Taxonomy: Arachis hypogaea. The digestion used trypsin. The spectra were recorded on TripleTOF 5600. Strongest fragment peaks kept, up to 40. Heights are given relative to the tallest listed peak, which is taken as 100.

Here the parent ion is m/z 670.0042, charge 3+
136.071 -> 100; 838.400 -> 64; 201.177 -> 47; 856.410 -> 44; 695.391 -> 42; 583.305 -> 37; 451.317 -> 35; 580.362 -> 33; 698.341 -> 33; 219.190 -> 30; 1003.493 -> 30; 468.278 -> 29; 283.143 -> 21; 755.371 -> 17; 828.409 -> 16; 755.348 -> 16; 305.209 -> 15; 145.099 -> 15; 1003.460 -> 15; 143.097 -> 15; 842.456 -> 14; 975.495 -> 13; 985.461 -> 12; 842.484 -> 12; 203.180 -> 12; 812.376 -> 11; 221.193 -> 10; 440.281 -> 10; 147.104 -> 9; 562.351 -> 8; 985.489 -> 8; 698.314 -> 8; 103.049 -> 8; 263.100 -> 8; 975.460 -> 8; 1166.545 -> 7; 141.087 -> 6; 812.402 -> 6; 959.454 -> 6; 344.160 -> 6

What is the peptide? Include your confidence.
(itraq8)-YDDGTFYFDEK(itraq8) (0.99)

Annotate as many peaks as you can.
451.317 → y1
580.362 → y2
695.391 → y3
842.456 → y4
468.278 → b1
583.305 → b2
698.341 → b3
755.348 → b4
856.410 → b5
1003.460 → b6
1166.545 → b7
562.351 → y2-H2O
838.400 → b5-H2O
985.461 → b6-H2O
440.281 → a1
828.409 → a5

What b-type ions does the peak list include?
b1, b2, b3, b4, b5, b6 and b7.

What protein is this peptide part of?
Dolichyl-diphosphooligosaccharide--protein glycosyltransferase subunit 2 (Ahy_A06g027778, A0A445CPR3), residues 231 to 241; number of other genes with the same peptide: 1.